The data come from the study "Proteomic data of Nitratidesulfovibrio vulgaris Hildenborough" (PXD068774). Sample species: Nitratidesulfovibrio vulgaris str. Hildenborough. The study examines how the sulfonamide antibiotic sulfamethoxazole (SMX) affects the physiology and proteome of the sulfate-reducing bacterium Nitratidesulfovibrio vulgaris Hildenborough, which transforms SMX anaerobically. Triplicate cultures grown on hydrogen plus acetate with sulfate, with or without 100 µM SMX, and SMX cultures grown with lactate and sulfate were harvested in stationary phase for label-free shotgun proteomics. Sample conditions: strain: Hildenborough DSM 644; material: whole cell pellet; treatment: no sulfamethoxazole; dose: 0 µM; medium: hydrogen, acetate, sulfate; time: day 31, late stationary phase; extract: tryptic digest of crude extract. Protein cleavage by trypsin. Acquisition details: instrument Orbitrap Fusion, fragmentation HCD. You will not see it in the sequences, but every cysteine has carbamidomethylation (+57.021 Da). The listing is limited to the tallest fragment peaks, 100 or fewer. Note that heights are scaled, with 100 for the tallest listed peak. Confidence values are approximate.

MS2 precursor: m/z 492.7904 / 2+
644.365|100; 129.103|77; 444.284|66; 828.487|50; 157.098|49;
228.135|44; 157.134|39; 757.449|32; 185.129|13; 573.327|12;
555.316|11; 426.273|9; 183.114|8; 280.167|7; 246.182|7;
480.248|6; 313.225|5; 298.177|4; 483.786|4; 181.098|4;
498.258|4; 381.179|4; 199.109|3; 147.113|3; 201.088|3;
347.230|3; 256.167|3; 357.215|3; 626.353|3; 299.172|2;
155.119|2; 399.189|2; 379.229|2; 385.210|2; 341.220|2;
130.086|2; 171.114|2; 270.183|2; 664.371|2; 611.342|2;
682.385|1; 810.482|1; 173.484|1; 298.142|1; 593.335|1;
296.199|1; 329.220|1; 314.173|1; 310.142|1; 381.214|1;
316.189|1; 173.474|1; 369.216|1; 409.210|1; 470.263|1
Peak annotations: y1 = 147.11; y2 = 246.18; y3 = 347.23; y4 = 444.28; y5 = 573.33; y6 = 644.37; y7 = 757.45; y7^2 = 379.23; y8 = 828.49; b2 = 157.10; b3 = 228.14; b4 = 341.22; y1-17 = 130.09; y3-18 = 329.22; y4-18 = 426.27; y5-18 = 555.32; y6-18 = 626.35; y6-17^2 = 314.17; y8-18 = 810.48; a2 = 129.10; a4 = 313.23; prec-18^2 = 483.79; AI-28 internal = 157.13; VA internal = 171.11; PT-18 internal = 181.10; AI internal = 185.13; PT internal = 199.11; AE internal = 201.09; AIA internal = 256.17; PTV-18 internal = 280.17; AEP internal = 298.14; PTV internal = 298.18; AIAE internal = 385.21; AEPT internal = 399.19
Best match: GVAIAEPTVK
Estimated confidence: 0.99
Modified residues: none | Elemental formula: C44H77N11O14 | Cleavages seen: 8 of 9 | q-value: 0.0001 | Species: Nitratidesulfovibrio vulgaris | Neutral mass: 983.566 Da | Order taken from the database: G1-V2